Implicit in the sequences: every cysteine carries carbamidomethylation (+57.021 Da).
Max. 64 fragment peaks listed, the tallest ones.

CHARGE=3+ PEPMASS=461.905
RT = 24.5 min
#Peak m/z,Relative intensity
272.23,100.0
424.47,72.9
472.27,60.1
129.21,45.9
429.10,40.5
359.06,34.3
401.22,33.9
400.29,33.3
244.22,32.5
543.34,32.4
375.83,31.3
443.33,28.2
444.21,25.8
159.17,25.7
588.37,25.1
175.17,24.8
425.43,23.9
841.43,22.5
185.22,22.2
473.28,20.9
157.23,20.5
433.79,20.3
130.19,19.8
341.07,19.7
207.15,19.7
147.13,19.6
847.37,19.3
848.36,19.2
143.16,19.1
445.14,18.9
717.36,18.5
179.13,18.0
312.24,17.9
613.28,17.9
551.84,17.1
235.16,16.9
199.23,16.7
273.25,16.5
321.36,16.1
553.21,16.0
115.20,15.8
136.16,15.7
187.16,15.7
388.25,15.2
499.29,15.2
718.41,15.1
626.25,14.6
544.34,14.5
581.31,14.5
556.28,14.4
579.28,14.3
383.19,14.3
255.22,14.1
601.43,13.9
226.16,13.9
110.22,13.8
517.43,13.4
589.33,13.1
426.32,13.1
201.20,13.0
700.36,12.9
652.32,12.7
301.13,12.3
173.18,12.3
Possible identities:
1. VYHVGLGDAAQ[+0.9840]PR - 0.99
Elemental formula: C61H94N18O19; Calculated monoisotopic mass: 1382.6943 Da; Backbone bonds with an ion: 9 of 12; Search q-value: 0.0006; From protein: Extracellular sulfatase Sulf-2 (SULF2, Q8IWU5); Protein positions: 548-560; Neutral mass: 1382.693 Da
Fragment ions: [(110.22, "H immonium"), (136.16, "Y immonium"), (175.17, "y1"), (235.16, "a2"), (255.22, "y2-NH3"), (272.23, "y2"), (400.29, "b3"), (401.22, "y3"), (429.10, "y12(3+)"), (443.33, "y9(2+)"), (472.27, "y4"), (473.28, "y4 M+1"), (499.29, "b4"), (543.34, "y5"), (544.34, "y5 M+1"), (556.28, "b5"), (841.43, "b8")]

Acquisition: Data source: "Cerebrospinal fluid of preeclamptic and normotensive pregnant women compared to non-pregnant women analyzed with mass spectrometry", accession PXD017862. Organism of origin: Homo sapiens. Sample conditions: material: cerebrospinal fluid. The proteins were cleaved with trypsin. Which instrument and fragmentation? Orbitrap Fusion Lumos and HCD. Fragment m/z values are accurate only to about 0.5.